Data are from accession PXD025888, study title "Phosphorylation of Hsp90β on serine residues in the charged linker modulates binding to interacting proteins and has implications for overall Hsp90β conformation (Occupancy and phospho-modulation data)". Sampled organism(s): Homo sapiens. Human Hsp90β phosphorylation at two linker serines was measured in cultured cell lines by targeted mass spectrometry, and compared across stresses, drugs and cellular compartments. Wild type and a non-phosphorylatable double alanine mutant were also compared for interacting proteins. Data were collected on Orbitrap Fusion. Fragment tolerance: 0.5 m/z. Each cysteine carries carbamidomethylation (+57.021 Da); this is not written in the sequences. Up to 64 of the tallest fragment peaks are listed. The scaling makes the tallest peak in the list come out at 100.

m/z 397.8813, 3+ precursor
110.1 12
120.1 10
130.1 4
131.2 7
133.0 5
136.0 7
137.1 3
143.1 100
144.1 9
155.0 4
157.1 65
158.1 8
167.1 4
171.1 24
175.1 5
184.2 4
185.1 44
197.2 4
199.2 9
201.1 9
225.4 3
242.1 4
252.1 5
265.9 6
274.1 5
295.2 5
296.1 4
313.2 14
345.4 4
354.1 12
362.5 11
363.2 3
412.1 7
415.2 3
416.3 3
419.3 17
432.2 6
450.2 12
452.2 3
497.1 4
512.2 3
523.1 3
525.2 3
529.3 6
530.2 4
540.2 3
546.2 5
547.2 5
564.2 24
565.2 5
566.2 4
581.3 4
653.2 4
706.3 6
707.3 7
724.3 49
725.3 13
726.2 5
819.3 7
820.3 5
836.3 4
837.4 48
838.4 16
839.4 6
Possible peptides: {"AVAILCNHQR[Label:13C(6)15N(4)]": "99%"}
Modifications: a heavy SILAC label on R10; Formula: C43[13C]6H84N14[15N]4O14S; Mass error: +0.2 ppm; Share of listed intensity explained: 69%; Bonds covered: 8 of 9; Protein match: DNA topoisomerase 1 (TOP1, P11387); Position in protein: 625-634; Observed mass: 1190.622 Da
Explained peaks: 110.1 (Imm-H) | 143.1 (a2+) | 157.1 (y2++) | 167.1 (y1-H2O+) | 171.1 (b2+) | 185.1 (y1+) | 242.1 (b3+) | 295.2 (y2-H2O+) | 313.2 (y2+) | 354.1 (y5-NH3++ or y5-H2O++) | 362.5 (y5++) | 419.3 (y6++) | 450.2 (y3+) | 546.2 (y4-H2O+) | 547.2 (y4-NH3+) | 564.2 (y4+) | 565.2 (y4+ M+1) | 724.3 (y5+) | 725.3 (y5+ M+1) | 837.4 (y6+) | 838.4 (y6+ M+1)